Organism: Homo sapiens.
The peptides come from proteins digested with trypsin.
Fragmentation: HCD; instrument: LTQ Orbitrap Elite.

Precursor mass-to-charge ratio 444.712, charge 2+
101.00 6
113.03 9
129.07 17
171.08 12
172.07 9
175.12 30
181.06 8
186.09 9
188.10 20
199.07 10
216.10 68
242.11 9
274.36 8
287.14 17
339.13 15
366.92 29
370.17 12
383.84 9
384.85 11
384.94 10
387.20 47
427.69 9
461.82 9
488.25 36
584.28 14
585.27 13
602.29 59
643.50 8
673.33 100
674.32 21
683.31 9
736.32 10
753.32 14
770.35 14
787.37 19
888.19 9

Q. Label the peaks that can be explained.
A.
- 175.12: y1 +R
- 387.20: y3 +PD
- 488.25: y4 +T
- 602.29: y5 +N
- 673.33: y6 +A
- 787.37: y7 +N
- 216.10: b2 +TN
- 287.14: b3 +A
- 370.17: y3-NH3
- 584.28: y5-H2O
- 585.27: y5-NH3
- 770.35: y7-NH3
- 199.07: b2-NH3
- 188.10: a2
- 186.09: NA internal

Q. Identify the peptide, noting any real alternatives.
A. TNANTPDR, probability 99%

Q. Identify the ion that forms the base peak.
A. m/z 673.33 is assigned as y6, that is, the last 6 residues (ANTPDR), charge 1+.